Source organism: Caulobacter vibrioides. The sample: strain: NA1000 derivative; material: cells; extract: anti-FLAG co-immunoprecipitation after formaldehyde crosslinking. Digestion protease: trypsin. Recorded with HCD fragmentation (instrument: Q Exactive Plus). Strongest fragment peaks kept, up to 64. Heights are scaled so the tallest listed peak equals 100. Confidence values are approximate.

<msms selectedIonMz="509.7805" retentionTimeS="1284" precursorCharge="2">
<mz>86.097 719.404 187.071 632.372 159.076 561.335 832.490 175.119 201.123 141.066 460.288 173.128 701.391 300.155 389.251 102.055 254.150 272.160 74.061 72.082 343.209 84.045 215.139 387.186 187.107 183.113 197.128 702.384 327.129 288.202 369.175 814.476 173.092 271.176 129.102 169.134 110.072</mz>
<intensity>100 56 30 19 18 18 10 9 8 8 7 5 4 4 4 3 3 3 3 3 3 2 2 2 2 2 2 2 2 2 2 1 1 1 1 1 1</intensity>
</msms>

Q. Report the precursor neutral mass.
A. First m/z − 1.00728, then × 2: 1017.546 Da.

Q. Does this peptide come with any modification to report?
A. Nope.

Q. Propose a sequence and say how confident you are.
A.
1. GEISATATLR (99%)

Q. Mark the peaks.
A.
imm T: 74.061
imm E-H2O: 84.045
imm L/I: 86.097
imm E: 102.055
a2: 159.076
int(AT): 173.092
int(IS-CO): 173.128
y1: 175.119
int(IS-H2O): 183.113
b2: 187.071
int(TL-H2O): 197.128
int(IS): 201.123
int(TL): 215.139
y2-NH3: 271.176
a3: 272.160
y2: 288.202
b3: 300.155
b4-H2O: 369.175
b4: 387.186
y3: 389.251
y4: 460.288
y5: 561.335
y6: 632.372
y7-H2O: 701.391
y7-NH3: 702.384
y7: 719.404
y8-H2O: 814.476
y8: 832.490

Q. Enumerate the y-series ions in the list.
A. y1, y2, y3, y4, y5, y6, y7 and y8.

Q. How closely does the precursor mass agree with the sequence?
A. Calculated m/z: 509.7800; error: +1.0 ppm.

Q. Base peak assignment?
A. Ion imm L/I is the peak at m/z 86.097: the immonium ion of leucine or isoleucine.

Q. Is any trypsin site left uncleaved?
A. No, none.